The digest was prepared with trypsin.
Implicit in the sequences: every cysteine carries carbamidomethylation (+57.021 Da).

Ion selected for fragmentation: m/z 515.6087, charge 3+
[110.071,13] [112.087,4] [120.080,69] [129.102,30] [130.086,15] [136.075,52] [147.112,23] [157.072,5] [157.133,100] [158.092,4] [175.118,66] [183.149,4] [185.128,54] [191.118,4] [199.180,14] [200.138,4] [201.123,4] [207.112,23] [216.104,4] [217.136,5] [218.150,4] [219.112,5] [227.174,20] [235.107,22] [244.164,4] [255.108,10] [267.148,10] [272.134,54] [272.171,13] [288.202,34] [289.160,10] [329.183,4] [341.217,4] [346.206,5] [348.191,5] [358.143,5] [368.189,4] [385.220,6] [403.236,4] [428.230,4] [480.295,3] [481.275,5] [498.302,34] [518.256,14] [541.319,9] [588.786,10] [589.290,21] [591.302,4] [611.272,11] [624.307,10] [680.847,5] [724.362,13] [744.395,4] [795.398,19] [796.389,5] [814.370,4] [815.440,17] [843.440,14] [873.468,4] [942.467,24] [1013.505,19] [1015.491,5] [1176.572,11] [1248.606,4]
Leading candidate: ALLAYAFALAGDQAK plus a sodium ion in place of a proton (+21.982 Da), site not determined (prob. 0.90)
Measured neutral mass: 1543.804 Da
Peaks accounted for:
147.112  y1
218.150  y2
346.206  y3
611.272  y6
724.362  y7
795.398  y8
942.467  y9
1013.505  y10
1176.572  y11
588.786  y11^2+
624.307  y12^2+
680.847  y13^2+
185.128  b2
129.102  y1-18
130.086  y1-17
200.138  y2-18
201.123  y2-17
329.183  y3-17
157.133  a2
191.118  int AF-28
199.180  int LL-28
207.112  int AY-28
219.112  int AF
227.174  int LL
235.107  int AY
348.191  int LAY
403.236  int AFAL
120.080  F immonium
136.075  Y immonium